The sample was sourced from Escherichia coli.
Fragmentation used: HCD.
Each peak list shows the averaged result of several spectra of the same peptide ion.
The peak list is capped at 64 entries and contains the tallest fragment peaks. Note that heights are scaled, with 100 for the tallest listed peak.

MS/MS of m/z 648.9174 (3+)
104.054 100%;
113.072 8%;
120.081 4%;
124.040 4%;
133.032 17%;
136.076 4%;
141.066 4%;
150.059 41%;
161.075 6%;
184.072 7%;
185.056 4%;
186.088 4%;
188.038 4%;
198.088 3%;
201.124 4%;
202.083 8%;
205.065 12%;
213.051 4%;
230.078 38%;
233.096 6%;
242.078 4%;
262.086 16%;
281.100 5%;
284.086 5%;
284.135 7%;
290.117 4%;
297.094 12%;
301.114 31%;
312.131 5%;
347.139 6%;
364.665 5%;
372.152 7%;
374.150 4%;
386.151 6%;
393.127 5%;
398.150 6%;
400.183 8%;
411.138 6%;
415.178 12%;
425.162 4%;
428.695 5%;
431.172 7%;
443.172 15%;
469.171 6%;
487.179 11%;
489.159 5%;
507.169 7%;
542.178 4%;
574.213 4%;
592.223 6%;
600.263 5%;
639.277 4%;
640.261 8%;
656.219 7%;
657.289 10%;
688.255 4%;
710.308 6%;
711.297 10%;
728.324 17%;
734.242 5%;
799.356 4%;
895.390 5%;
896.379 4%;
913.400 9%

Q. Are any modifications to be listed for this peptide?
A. Yes. What should be reported: oxidation on M21.

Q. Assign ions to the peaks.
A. M immonium at 104.054, y(1) at 150.059, internal AGG at 186.088, a(2) at 202.083, internal GM(+15.99) at 205.065, b(2)-NH3 at 213.051, b(2) at 230.078, y(2)-CH4SO at 233.096, internal GGM(+15.99) at 262.086, b(3)-NH3 at 284.086, y(3)-CH4SO at 290.117, y(2) at 297.094, b(3) at 301.114, y(4)-CH4SO at 347.139, b(4) at 372.152, y(4)-H2O at 393.127, y(4) at 411.138, b(5)-H2O at 469.171, b(5) at 487.179, y(5) at 542.178, y(7)-CH4SO at 592.223, b(6) at 600.263, b(7)-H2O at 639.277, b(7)-NH3 at 640.261, y(7) at 656.219, b(7) at 657.289, b(8)-H2O at 710.308, b(8)-NH3 at 711.297, b(8) at 728.324, b(9) at 799.356, b(11)-H2O at 895.390, b(11)-NH3 at 896.379, b(11) at 913.400

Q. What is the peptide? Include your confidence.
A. NDAADLGAAGGMGGMGGMGGM(+15.99)M, probability 0.85; else NDAADLGAAGGMGGMGGMGGMM(+15.99), probability 0.10

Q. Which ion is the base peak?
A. What appears at m/z 104.054 is M immonium, namely the immonium ion of methionine.

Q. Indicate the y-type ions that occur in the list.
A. y1, y2, y4, y5 and y7.

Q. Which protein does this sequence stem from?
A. Chaperonin GroEL (groEL, P0A6F5), residues 527 to 548.

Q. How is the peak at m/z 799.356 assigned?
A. m/z 799.356 corresponds to b(9), i.e. the first 9 residues (NDAADLGAA), charge 1+.